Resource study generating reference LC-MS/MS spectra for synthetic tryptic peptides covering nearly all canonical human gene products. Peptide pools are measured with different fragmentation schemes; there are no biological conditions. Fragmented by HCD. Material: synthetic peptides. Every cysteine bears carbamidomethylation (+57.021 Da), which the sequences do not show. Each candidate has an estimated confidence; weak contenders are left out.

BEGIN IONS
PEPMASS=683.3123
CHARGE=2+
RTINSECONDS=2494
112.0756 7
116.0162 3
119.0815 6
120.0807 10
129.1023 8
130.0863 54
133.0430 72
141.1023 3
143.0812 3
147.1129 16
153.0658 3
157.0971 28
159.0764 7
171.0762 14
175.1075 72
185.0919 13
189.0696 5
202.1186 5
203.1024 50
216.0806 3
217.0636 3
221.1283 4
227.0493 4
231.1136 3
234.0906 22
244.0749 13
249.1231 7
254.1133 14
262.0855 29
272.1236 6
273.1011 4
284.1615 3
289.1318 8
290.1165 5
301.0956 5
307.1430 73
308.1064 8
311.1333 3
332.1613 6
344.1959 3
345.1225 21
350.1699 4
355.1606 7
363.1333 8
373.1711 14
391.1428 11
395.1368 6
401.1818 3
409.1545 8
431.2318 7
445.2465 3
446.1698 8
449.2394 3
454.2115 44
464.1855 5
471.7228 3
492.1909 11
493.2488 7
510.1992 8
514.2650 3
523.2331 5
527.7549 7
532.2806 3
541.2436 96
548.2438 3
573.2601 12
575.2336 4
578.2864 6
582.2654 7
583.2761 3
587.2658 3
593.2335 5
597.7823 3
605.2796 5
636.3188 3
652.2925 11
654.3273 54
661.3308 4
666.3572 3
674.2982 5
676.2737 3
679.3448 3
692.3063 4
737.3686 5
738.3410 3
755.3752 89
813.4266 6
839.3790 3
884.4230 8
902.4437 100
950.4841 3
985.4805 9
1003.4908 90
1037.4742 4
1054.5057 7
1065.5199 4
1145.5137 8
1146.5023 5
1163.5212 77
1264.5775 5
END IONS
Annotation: 147.1129 is y1 +K; 307.1430 is y2 +C; 454.2115 is y3 +F; 541.2436 is y4 +S; 654.3273 is y5 +L; 755.3752 is y6 +T; 902.4437 is y7 +F; 1003.4908 is y8 +T; 1163.5212 is y9 +C; 582.2654 is y9++; 1264.5775 is y10 +T; 203.1024 is b2 +TT; 363.1333 is b3 +C; 464.1855 is b4 +T; 129.1023 is y1-H2O; 130.0863 is y1-NH3; 289.1318 is y2-H2O; 290.1165 is y2-NH3; 523.2331 is y4-H2O; 636.3188 is y5-H2O; 737.3686 is y6-H2O; 985.4805 is y8-H2O; 493.2488 is y8-H2O++; 1145.5137 is y9-H2O; 1146.5023 is y9-NH3; 573.2601 is y9-H2O++; 185.0919 is b2-H2O; 345.1225 is b3-H2O; 446.1698 is b4-H2O; 593.2335 is b5-H2O; 175.1075 is a2; 221.1283 is internal TF-CO; 231.1136 is internal TF-H2O; 234.0906 is internal TC-CO; 244.0749 is internal TC-H2O; 249.1231 is internal TF; 262.0855 is internal TC; 308.1064 is internal FC; 332.1613 is internal TFT-H2O; 350.1699 is internal TFT; 391.1428 is internal CTF-H2O; 395.1368 is internal SFC; 409.1545 is internal CTF; 449.2394 is internal FTLS; 510.1992 is internal TCTF; 120.0807 is imm(F); 133.0430 is imm(C(cam))
Putative peptide: TTCTFTLSFCK
Estimated confidence: firm, 99%
Modifications: only the fixed ones
Calculated monoisotopic mass: 1364.6105 Da
Matched intensity: 80%
Cleavages seen: 10 of 10
Neutral mass: 1364.610 Da
Residues whose order the peaks leave open: none